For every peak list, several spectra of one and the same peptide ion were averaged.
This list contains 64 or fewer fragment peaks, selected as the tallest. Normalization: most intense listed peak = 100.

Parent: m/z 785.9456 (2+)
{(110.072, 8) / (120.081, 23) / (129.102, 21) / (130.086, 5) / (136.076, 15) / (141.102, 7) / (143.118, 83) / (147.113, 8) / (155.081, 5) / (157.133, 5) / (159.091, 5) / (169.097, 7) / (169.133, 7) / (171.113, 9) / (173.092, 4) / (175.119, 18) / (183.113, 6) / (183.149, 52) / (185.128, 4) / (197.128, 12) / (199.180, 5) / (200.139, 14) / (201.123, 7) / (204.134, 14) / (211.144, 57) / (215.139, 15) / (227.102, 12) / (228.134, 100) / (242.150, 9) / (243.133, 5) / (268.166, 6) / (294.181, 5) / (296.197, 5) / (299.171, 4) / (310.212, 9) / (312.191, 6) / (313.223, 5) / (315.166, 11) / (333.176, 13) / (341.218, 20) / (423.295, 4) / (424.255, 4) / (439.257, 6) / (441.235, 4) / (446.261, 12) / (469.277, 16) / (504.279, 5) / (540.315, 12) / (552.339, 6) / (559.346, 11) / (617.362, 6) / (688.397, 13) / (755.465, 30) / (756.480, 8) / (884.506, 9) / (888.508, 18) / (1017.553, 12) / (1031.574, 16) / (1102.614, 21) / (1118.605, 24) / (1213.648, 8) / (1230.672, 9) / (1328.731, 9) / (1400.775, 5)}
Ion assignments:
- y1, 147.113
- y2, 204.134
- y3, 333.176
- y4, 446.261
- y5, 559.346
- y7, 755.465
- y8, 884.506
- y9, 1031.574
- y10, 1102.614
- y11, 1230.672
- y13, 1400.775
- b1, 171.113
- b2, 228.134
- b3, 341.218
- b4, 469.277
- b5, 540.315
- y1-H2O, 129.102
- y1-NH3, 130.086
- y3-H2O, 315.166
- y11-NH3, 1213.648
- a1, 143.118
- a2, 200.139
- a3, 313.223
- int PV-CO, 169.133
- int PV, 197.128
- int IE-CO, 215.139
- int EP, 227.102
- int IQ, 242.150
- int IE, 243.133
- int GIQ, 299.171
- int PVL, 310.212
- int PVLI, 423.295
- int EPVL, 439.257
- int PVLIE, 552.339
- immonium F, 120.081
- y7 13C, 756.480
Leading candidate: (+57.02)-LGIQAFEPVLIEGK
Confidence: almost certain, 99%
Other candidates: -
Mods: carbamidomethylation on the N-terminus | Elemental formula: C73H119N17O21 | Share of listed intensity explained: 64% | Bond coverage: 12 of 13 | Order taken from the database: P8-V9

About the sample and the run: The sample was obtained from Escherichia coli. Fragmentation used: HCD.